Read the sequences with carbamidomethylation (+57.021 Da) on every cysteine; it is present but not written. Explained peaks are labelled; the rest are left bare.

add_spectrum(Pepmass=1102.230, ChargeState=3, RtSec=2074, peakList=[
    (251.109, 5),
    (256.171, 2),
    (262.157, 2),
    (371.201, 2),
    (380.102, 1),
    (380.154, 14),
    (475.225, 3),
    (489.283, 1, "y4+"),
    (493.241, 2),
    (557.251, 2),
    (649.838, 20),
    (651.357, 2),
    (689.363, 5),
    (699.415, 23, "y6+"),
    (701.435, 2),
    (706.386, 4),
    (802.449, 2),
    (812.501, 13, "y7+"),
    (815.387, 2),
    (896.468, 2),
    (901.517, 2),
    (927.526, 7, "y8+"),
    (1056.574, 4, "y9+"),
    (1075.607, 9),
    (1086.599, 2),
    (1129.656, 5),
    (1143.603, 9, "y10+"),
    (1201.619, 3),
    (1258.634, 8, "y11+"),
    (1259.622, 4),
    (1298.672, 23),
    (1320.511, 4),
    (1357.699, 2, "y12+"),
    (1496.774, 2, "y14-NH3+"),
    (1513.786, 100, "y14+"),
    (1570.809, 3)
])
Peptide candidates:
#1 NCEELIPEYLNFIRGVVDSEDLPLNISR | very likely, 90%
Modifications: only the fixed ones
Chemical formula: C145H230N38O48S
Calculated mass: 3303.6445 Da
Protein match: Heat shock protein HSP 90-alpha (HSP90AA1, P07900)
Position in protein: 373-400
Residues the ladder does not order: N1-R14, G15-V16, P23-L24, N25-R28

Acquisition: The sample derives from Homo sapiens. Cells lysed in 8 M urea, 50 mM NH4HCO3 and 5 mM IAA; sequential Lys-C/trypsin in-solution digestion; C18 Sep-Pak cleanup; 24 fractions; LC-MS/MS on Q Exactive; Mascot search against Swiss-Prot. MS2 fragmentation method: HCD.